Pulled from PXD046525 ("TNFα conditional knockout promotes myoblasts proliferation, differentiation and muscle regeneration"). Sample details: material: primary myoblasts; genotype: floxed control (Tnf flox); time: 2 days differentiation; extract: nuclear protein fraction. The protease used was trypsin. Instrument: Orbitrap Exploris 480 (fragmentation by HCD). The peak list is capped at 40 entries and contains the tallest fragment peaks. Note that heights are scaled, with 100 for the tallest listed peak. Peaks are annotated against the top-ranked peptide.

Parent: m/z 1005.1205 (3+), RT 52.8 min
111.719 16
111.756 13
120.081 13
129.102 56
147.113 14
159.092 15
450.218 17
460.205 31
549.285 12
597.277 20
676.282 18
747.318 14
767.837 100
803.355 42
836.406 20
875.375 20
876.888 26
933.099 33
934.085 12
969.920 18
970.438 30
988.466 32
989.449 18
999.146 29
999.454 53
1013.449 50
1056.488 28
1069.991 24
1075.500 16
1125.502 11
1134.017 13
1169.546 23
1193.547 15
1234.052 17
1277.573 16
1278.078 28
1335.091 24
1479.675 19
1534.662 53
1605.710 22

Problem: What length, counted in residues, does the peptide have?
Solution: Its length is 27 residues.

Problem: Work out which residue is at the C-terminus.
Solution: Lysine [K].

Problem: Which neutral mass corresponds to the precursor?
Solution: The neutral mass is 3012.340 Da, from (m/z − 1.00728) × 3.

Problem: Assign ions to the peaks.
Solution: y1 = 147.113; y4 = 450.218; y5 = 549.285; y8 = 836.406; y9 = 999.454; y10 = 1056.488; y11 = 1193.547; y11 2+ = 597.277; y14 = 1534.662; y14 2+ = 767.837; y15 = 1605.710; y15 2+ = 803.355; y16 2+ = 876.888; y17 2+ = 969.920; y18 2+ = 1013.449; y19 2+ = 1069.991; y20 2+ = 1134.017; y21 2+ = 1169.546; y22 2+ = 1234.052; y23 2+ = 1277.573; y24 2+ = 1335.091; y25 3+ = 933.099; b4 = 460.205; b6 = 676.282; b7 = 747.318; b8 = 875.375; b9 = 988.466; b10 = 1075.500; b13 = 1479.675; y1-H2O = 129.102; y20-NH3 2+ = 1125.502; b9-H2O = 970.438; immonium F = 120.081; immonium W = 159.092; y23 2+ isotope = 1278.078

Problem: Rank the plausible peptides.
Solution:
1) TDKDSEAQISWFAPEDHGYGTEVSSEK (confidence 99%)